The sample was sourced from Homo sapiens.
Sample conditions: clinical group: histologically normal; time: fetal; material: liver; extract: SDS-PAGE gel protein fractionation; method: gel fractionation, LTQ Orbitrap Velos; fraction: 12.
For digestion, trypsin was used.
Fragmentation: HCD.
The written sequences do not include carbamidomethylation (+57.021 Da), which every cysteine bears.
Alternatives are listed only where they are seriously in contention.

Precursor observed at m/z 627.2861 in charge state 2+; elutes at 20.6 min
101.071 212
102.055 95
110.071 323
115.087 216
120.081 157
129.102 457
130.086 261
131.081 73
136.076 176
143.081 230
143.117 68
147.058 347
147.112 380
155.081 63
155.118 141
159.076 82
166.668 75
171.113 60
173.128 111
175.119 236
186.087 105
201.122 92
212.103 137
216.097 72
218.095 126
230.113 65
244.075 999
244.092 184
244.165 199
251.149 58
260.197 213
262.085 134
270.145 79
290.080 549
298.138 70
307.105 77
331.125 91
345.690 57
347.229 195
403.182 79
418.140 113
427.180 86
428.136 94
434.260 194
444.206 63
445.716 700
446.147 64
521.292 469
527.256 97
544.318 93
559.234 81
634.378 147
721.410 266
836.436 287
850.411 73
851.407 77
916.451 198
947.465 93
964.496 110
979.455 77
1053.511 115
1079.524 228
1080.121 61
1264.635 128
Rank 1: (+43.01)-MDQDSLSSSLK (prob. 0.99)
PTMs: carbamylation on the N-terminus
Elemental formula: C49H84N14O22S
Precursor mass error: -2.3 ppm
Share of listed intensity explained: 43%
Protein: Squalene synthase (FDFT1, P37268)
Organism: Homo sapiens
Precursor neutral mass: 1252.558 Da
Peak annotations: immonium Q 101.071, y1-18 129.102, y1-17 130.086, a1 147.058, y1 147.112, y2 260.197, a2 262.085, b2 290.080, int(QDS) 331.125, y3 347.229, int(DSLS) 403.182, b3 418.140, y4 434.260, int(QDSL) 444.206, y5 521.292, y6 634.378, y7 721.410, y8 836.436, y9-17 947.465, y9 964.496, y10 1079.524